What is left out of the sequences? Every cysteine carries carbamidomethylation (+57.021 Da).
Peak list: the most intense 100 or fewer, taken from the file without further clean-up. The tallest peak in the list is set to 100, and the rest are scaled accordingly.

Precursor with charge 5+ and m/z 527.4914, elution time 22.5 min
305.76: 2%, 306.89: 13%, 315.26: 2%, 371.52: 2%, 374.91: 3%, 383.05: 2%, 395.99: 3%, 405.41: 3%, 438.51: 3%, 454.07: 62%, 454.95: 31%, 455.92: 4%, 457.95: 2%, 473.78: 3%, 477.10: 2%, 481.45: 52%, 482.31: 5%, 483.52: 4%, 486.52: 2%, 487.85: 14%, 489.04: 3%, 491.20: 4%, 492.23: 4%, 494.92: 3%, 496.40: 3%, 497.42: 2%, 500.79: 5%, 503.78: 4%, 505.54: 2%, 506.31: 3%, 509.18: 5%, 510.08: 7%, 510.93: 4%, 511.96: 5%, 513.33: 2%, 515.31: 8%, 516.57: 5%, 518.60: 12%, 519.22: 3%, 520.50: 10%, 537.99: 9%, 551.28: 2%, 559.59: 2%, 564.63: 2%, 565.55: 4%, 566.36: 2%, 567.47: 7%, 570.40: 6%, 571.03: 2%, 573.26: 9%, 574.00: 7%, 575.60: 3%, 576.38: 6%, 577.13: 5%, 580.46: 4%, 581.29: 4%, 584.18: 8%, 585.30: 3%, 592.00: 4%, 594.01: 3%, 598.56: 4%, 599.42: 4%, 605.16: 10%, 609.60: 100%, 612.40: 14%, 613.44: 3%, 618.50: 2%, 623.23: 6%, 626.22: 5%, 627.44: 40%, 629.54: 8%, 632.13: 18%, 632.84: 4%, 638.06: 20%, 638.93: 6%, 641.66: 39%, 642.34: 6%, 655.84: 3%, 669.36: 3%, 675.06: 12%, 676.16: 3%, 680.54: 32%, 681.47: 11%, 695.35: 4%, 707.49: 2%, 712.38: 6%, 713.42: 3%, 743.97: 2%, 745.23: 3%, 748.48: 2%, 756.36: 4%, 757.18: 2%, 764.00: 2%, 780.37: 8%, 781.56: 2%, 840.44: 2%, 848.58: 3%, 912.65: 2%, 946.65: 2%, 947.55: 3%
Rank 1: KAPASEKPPPAAEPPKEPAKPAEAPK
Probability: 99%
Molecular formula: C119H193N31O36
Error: -0.7 ppm
Share of listed intensity explained: 33%
Bonds covered: 8 of 25
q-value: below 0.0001
Taxon: Magallana gigas
Annotated peaks: y3 at 315.26 | y5 at 515.31 | y6 at 612.40 | y6++ at 306.89 | y13++ at 680.54 | y15++ at 780.37 | y19+++ at 641.66 | b6 at 584.18 | b7 at 712.38 | b11++ at 537.99 | b12++ at 573.26 | b13++ at 638.06 | b20+++ at 675.06 | y13+++ or b9++ at 454.07 | b19+++ or y12++ at 632.13 | b6 isotope at 585.30 | y6 isotope at 613.44 | b7 isotope at 713.42

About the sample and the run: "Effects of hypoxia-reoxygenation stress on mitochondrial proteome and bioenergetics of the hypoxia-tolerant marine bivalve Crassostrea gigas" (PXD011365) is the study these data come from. Origin (species): Magallana gigas. Sample conditions: material: gill mitochondria; extract: phosphoprotein-enriched mitochondrial proteins. Protein cleavage by trypsin. Fragmentation mode: CID. Fragment tolerance: 0.5 m/z.